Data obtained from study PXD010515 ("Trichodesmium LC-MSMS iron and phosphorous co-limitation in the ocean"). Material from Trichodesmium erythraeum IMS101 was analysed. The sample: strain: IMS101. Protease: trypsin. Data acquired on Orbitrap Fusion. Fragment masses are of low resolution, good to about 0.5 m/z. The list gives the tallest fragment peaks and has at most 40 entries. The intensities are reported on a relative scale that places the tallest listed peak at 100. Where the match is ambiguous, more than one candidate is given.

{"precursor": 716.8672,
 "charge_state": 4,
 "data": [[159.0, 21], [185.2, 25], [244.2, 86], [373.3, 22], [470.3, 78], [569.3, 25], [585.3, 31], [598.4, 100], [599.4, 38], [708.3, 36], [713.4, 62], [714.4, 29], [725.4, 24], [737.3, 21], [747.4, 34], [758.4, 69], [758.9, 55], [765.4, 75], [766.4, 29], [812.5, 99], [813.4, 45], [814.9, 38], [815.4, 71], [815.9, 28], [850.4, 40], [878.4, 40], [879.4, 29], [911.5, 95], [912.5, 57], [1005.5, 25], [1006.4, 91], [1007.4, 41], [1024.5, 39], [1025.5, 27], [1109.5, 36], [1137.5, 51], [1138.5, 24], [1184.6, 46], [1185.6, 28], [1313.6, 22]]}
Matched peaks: -
Assignment: unassigned
Measured neutral mass: 2863.440 Da